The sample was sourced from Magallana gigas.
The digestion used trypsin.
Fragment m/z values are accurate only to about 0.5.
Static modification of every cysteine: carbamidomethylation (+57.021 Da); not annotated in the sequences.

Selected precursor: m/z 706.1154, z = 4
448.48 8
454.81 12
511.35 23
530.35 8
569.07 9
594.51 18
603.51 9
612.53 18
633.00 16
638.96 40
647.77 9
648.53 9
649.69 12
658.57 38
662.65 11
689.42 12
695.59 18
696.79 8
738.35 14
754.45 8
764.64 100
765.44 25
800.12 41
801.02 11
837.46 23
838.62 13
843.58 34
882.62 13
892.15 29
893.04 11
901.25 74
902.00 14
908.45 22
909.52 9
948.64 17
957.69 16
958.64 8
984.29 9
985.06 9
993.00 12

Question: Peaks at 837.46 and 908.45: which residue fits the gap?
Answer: Measured gap 70.99 versus residue mass 71.04: a match to alanine (A).

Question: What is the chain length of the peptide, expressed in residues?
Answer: The peptide has 25 residues.

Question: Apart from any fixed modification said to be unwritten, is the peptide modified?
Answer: Nope.

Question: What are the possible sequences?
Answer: KFDEFAVALDSAIVQEYHGVLNDLK, probability 0.99

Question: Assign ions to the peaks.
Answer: 448.48: y8^2+; 454.81: b8^2+; 511.35: b9^2+; 569.07: b10^2+; 594.51: y10^2+; 612.53: b11^2+; 638.96: y17^3+ or b12-18^2+; 647.77: b12^2+; 658.57: y11^2+; 662.65: y18^3+; 695.59: b13-18^2+ or y19^3+; 738.35: b6; 764.64: y13^2+; 800.12: y14^2+; 837.46: b7; 838.62: b7 iso1; 843.58: y15^2+; 882.62: b16^2+; 901.25: y16^2+; 908.45: b8; 909.52: b8 iso1; 957.69: y17^2+; 993.00: y18^2+